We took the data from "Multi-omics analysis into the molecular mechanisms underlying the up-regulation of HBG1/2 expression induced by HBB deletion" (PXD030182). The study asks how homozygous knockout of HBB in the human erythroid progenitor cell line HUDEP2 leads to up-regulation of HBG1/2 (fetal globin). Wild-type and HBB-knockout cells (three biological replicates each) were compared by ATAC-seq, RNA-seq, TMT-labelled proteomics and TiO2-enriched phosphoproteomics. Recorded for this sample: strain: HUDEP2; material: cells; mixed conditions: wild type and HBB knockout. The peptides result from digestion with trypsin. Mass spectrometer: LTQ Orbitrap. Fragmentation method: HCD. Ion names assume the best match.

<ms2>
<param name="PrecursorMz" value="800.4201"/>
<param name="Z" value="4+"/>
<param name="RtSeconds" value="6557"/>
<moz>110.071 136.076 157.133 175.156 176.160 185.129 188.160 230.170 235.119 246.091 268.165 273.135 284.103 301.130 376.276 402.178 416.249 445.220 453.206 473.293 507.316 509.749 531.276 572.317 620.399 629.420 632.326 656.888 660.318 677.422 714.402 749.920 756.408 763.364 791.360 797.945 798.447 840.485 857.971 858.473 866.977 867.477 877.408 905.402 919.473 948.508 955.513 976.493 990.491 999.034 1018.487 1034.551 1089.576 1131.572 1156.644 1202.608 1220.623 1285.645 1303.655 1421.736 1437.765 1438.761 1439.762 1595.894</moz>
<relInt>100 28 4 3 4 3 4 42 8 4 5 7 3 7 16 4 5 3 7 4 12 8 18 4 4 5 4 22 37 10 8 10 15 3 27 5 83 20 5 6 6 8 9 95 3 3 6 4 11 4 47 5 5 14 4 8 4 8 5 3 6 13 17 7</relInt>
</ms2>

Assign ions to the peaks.
376.28 -> y1, 507.32 -> y2, 620.40 -> y3, 677.42 -> y4, 840.49 -> y5, 955.51 -> y6, 656.89 -> y7++, 714.40 -> y8++, 749.92 -> y9++, 1595.89 -> y10, 798.45 -> y10++, 866.98 -> y11++, 948.51 -> y12++, 999.03 -> y13++, 1034.55 -> y14++, 416.25 -> b1, 531.28 -> b2, 660.32 -> b3, 791.36 -> b4, 905.40 -> b5, 1018.49 -> b6, 1131.57 -> b7, 1202.61 -> b8, 1303.66 -> b9, 857.97 -> y11-H2O++, 1285.65 -> b9-H2O, 632.33 -> a3, 763.36 -> a4, 877.41 -> a5, 990.49 -> a6, 157.13 -> LA-CO internal, 185.13 -> LA internal, 235.12 -> HP internal, 246.09 -> MN internal, 273.14 -> YH-CO internal, 301.13 -> YH internal, 402.18 -> TYH internal, 473.29 -> DK(tmt) internal, 756.41 -> PADK(tmt)D internal, 919.47 -> PADK(tmt)DY internal, 110.07 -> H immonium, 136.08 -> Y immonium, 230.17 -> intact tag, 858.47 -> y11-H2O++ M+1, 867.48 -> y11++ M+1

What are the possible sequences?
(tmt)-WDEMNILATYHPADK(tmt)DYGLMK(tmt), secure

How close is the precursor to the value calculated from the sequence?
That is an error of +0.5 ppm, since the calculated m/z is 800.4197.

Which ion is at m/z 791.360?
At m/z 791.360 the ion is b4, which denotes the first 4 residues (WDEM), charge 1+.

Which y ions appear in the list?
y1, y2, y3, y4, y5, y6, y7, y8, y9, y10, y11, y12, y13 and y14.